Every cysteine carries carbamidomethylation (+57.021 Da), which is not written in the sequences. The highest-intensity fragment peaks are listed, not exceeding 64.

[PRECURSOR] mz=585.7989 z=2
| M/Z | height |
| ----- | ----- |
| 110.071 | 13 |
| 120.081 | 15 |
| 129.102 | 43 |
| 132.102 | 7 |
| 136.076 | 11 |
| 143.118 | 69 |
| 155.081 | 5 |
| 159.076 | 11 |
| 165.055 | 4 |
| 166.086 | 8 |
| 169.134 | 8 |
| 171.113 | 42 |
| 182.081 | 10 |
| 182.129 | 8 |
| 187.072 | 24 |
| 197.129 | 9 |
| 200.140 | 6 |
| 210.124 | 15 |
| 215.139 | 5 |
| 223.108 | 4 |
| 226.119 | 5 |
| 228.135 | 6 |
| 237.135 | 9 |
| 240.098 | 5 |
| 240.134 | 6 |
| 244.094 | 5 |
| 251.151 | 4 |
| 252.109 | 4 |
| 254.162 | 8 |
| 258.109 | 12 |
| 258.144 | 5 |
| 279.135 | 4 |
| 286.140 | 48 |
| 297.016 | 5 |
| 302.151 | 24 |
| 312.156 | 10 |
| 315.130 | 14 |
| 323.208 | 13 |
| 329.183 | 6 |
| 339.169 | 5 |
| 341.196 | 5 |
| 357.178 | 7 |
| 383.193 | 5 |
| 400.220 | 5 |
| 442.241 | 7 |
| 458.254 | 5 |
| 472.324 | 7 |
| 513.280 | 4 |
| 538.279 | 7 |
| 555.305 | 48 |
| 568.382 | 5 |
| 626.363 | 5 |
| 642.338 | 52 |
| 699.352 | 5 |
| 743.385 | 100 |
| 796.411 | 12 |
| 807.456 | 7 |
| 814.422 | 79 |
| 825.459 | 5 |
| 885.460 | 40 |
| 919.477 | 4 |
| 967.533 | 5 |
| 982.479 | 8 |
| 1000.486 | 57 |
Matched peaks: y2 (302.151); y3 (458.254); y4 (555.305); y5 (642.338); y6 (743.385); y7 (814.422); y8 (885.460); y9 (1000.486); b2 (171.113); b3 (286.140); b4 (357.178); y4-NH3 (538.279); y7-H2O (796.411); y9-H2O (982.479); b4-H2O (339.169); a2 (143.118); a3 (258.144); a4 (329.183); internal DA-CO (159.076); internal DA (187.072); internal PR (254.162); internal DAA (258.109); internal SPR (341.196); internal TSPR (442.241)
Proposed peptide: GIDAATSPRPW
Posterior probability: 99%
Other candidates: n/a
Formula: C52H79N15O16
Calculated mass: 1169.5829 Da
Precursor mass error: +0.3 ppm
Share of listed intensity explained: 68%
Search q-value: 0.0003
Organism: Caenorhabditis elegans
Observed mass: 1169.583 Da
Stretches of unproven order: G1-I2, P10-W11

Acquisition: Sample origin: Caenorhabditis elegans. Proteolysis was carried out with chymotrypsin.